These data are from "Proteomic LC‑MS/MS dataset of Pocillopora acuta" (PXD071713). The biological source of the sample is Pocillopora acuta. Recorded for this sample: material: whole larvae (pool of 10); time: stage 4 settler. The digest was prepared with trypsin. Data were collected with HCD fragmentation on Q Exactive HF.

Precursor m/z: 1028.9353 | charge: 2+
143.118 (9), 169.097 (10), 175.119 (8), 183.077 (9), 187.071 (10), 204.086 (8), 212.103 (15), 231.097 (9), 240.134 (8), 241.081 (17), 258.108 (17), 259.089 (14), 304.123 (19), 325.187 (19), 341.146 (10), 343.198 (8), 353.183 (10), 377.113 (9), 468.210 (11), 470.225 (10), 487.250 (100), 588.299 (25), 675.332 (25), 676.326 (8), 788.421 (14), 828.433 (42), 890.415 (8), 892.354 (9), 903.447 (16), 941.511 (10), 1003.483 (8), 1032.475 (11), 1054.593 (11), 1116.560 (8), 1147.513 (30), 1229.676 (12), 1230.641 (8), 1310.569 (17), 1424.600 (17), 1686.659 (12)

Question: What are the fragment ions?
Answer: b2-H2O (183.077), internal PN (212.103), b3 (258.108), internal PNE (341.146), b4-H2O (353.183), internal DM(ox)N (377.113), b5-H2O (468.210), y4-NH3 (470.225), y4 (487.250), y5 (588.299), y6 (675.332), y7 (788.421), b8-H2O (892.354), y8 (903.447), y9 (1032.475), y10 (1147.513), y11 (1310.569), y12 (1424.600), y14 (1686.659)

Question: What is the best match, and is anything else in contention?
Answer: EAGIDM(ox)NYDEDLSTPNEK
Confidence: 99%

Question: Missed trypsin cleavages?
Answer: Zero.

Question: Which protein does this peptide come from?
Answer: Aspartate--tRNA ligase, cytoplasmic (PMEA_00012605, A0AAU9WUU1, Pocillopora meandrina), residues 659 to 676.

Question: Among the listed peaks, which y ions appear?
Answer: y4, y5, y6, y7, y8, y9, y10, y11, y12 and y14.

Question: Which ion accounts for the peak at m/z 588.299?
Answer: The peak at m/z 588.299 comes from y5, that is, the last 5 residues (TPNEK), charge 1+.